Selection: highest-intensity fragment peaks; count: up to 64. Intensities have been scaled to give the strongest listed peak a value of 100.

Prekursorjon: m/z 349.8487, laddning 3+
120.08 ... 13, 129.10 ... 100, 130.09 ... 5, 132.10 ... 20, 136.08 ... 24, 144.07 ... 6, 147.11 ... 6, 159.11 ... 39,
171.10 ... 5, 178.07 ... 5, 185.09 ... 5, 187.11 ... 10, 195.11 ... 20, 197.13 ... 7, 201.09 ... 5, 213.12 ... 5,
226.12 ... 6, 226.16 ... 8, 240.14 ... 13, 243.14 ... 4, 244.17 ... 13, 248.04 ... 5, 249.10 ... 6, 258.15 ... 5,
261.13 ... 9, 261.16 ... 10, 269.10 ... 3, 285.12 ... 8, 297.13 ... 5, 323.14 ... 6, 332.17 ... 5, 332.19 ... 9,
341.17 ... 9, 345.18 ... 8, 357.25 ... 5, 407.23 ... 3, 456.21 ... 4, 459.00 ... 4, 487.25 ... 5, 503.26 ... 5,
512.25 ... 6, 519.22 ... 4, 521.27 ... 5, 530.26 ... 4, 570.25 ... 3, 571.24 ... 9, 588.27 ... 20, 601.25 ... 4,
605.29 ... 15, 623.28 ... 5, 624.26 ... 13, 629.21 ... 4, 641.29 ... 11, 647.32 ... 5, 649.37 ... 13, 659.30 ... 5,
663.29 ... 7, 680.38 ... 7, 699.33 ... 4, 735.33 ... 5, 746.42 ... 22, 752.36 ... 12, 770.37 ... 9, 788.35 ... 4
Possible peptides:
* KETNDKAEL [secure]
PTMs: none | Matched intensity: 16% | Protein: Protein Red (IK, Q13123) | Precursor neutral mass: 1046.524 Da | Order not shown by the fragments: K1-E2, N4-D5, K6-E8
Assignments: 132.10 -> y1 | 240.14 -> b2-H2O | 243.14 -> y2-H2O | 258.15 -> b2 | 345.18 -> y6++ | 456.21 -> b4-NH3 | 570.25 -> b5-H2O | 571.24 -> b5-NH3 | 588.27 -> b5 | 699.33 -> b6-NH3 | 770.37 -> b7-NH3

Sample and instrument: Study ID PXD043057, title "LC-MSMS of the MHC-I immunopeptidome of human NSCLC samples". Organism of origin: Homo sapiens. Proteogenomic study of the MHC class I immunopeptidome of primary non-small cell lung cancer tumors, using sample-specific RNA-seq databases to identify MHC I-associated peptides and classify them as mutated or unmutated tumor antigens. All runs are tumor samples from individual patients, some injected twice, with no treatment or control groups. Recorded for this sample: material: lung tumor tissue; clinical group: non-small cell lung carcinoma; extract: MHC class I immunoprecipitation (W6/32), eluted peptides. The peptides went into the measurement without being digested by a protease. Source instrument: orbitrap.